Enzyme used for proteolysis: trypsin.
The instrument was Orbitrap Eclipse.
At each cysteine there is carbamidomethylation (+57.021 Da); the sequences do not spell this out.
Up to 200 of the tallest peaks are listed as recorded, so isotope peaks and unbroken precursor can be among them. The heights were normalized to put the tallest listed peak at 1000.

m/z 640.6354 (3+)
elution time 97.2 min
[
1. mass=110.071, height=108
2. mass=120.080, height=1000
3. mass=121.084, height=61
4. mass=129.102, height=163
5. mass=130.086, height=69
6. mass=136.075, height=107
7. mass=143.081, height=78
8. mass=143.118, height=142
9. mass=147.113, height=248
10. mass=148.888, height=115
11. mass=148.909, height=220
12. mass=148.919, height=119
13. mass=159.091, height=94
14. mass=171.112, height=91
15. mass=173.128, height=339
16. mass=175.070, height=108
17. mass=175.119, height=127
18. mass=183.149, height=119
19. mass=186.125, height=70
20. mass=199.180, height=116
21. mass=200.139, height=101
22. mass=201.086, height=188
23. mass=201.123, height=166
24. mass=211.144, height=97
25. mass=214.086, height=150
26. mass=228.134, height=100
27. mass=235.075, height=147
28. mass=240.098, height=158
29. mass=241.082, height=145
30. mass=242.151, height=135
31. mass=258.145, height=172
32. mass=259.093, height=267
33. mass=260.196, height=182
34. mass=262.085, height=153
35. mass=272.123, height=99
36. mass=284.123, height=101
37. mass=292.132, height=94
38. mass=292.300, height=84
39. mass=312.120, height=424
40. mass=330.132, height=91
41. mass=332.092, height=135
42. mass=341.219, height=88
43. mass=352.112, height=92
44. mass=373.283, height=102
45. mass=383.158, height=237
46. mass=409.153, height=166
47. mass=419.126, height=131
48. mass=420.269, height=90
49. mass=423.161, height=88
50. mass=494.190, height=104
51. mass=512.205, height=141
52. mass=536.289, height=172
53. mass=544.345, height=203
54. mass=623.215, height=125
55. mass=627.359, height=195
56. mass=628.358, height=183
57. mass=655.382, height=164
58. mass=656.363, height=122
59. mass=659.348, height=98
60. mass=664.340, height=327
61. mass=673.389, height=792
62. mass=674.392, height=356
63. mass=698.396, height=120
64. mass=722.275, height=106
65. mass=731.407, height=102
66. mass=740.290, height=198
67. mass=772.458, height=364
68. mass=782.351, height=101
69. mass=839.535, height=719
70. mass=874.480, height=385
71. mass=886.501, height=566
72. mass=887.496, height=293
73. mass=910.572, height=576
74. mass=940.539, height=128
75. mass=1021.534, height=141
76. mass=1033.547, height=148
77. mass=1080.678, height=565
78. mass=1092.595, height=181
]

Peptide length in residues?
It has 17 residues.

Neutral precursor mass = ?
1918.884 Da, calculated as (m/z − 1.00728) × 3.

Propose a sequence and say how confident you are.
DSM(ox)SFGVFM(ox)NVENGLLK [0.99]

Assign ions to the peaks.
120.08: F immonium | 121.08: F immonium M+1 | 129.10: y1-H2O | 130.09: y1-NH3 | 147.11: y1 | 175.07: a2 | 260.20: y2 | 292.13: int SFG | 332.09: b3-H2O | 373.28: y3 | 409.15: int FM(ox)N | 419.13: b4-H2O | 544.35: y5 | 623.22: b6-H2O | 655.38: y6-H2O | 656.36: y6-NH3 | 673.39: y6 | 674.39: y6 M+1 | 722.28: b7-H2O | 740.29: b7 | 772.46: y7 | 886.50: y8 | 1033.55: y9

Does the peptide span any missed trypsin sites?
None were missed.